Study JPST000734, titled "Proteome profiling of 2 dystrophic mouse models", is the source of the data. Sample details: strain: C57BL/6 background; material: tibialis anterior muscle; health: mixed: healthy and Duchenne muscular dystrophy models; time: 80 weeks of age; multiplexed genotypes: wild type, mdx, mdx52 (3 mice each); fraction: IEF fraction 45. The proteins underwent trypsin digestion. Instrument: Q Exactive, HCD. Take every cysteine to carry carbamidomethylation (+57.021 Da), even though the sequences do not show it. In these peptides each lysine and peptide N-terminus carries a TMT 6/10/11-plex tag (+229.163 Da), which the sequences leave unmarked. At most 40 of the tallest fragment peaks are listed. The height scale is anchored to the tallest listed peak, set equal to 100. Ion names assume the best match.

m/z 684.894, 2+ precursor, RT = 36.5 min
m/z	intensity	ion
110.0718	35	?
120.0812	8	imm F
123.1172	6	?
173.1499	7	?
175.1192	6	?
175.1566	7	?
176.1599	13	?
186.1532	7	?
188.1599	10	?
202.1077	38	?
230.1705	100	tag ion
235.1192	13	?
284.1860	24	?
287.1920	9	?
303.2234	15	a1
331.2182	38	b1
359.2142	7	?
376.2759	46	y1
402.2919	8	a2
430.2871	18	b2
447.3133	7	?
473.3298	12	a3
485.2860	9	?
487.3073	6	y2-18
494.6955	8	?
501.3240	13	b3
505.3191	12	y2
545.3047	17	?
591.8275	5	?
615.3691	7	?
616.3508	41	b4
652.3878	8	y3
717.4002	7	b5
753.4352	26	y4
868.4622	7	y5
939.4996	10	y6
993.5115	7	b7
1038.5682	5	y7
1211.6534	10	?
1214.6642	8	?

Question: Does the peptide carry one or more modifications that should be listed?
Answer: No.

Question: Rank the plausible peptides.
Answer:
- TVADTFEK (confidence 99%)

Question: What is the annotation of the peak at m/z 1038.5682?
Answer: The annotation at m/z 1038.5682 is y7, which stands for the last 7 residues (VADTFEK), charge 1+.

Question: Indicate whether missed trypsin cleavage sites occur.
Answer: None present.